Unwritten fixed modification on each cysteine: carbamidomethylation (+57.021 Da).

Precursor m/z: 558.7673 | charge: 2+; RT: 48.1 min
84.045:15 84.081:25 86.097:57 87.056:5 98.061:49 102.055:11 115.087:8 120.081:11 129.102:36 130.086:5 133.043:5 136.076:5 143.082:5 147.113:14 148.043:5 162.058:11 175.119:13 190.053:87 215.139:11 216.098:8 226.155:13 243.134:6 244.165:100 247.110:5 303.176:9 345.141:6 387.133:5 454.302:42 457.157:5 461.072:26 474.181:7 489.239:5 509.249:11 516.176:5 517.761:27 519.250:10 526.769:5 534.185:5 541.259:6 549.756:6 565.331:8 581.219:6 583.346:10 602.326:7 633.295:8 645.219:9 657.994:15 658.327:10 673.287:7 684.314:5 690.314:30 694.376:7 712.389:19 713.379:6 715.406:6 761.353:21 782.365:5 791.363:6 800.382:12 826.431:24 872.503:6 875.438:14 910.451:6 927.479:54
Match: (+42.01)-M(+15.99)TNEEPLPK - 99%
Mods: acetylation on the N-terminus and oxidation on M1; Theoretical neutral mass: 1115.5169 Da; Share of listed intensity explained: 61%; Source protein: Pre-mRNA-splicing regulator WTAP (WTAP, Q15007); Species: Homo sapiens; Measured neutral mass: 1115.520 Da; Order not fixed by the main ion series: P6-L7
Peak annotations: 147.11 [y1] | 244.17 [y2] | 454.30 [y4] | 583.35 [y5] | 712.39 [y6] | 826.43 [y7] | 927.48 [y8] | 190.05 [b1] | 534.19 [b4] | 129.10 [y1-H2O] | 130.09 [y1-NH3] | 226.16 [y2-H2O] | 565.33 [y5-H2O] | 694.38 [y6-H2O] | 910.45 [y8-NH3] | 387.13 [b3-H2O] | 516.18 [b4-H2O] | 645.22 [b5-H2O] | 162.06 [a1] | 526.77 [p-CH4SO^2] | 549.76 [p-H2O^2] | 216.10 [internal TN] | 345.14 [internal TNE] | 474.18 [internal TNEE] | 84.05 [immonium E-H2O] | 84.08 [immonium K-NH3] | 86.10 [immonium L/I] | 87.06 [immonium N] | 102.06 [immonium E]

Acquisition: Sampled organism(s): Homo sapiens. Conditions of this sample: strain: HEK293T; material: cells. For digestion, trypsin was used. Acquired with HCD fragmentation.